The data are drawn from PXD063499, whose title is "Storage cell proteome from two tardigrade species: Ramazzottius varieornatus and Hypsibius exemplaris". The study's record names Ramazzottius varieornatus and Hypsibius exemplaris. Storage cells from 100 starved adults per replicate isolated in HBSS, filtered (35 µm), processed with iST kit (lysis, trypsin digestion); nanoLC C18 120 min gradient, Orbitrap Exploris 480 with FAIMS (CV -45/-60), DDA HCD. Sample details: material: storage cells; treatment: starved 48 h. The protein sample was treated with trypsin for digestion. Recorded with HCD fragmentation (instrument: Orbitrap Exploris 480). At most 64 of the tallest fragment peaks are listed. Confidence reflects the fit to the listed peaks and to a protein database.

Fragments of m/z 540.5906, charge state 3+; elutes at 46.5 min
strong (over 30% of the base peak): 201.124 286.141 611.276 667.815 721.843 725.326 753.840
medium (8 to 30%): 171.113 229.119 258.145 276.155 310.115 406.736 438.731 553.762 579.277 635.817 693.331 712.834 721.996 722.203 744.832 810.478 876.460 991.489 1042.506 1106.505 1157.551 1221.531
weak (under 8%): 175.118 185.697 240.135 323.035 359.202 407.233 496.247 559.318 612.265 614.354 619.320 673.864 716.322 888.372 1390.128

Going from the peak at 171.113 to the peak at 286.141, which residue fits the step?
Measured gap 115.028 versus residue mass 115.027: a match to aspartate (D).

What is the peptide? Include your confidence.
LGDLDDDTRPM[+15.9949]VEK
P(correct): 99%

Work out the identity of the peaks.
* 171.113 = b2
* 201.124 = int(DL-CO)
* 229.119 = int(DL)
* 258.145 = a3
* 276.155 = y2
* 286.141 = b3
* 406.736 = y7-CH4SO++
* 438.731 = y7++
* 496.247 = y8++
* 553.762 = y9++
* 579.277 = y10-CH4SO++
* 611.276 = y10++
* 619.320 = y5
* 635.817 = y11-CH4SO++
* 667.815 = y11++
* 693.331 = y12-CH4SO++
* 716.322 = y12-H2O++
* 721.843 = y13-CH4SO++
* 725.326 = y12++
* 744.832 = y13-H2O++
* 753.840 = y13++
* 876.460 = y7
* 991.489 = y8
* 1106.505 = y9
* 1157.551 = y10-CH4SO
* 1221.531 = y10

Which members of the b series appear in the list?
b2 and b3.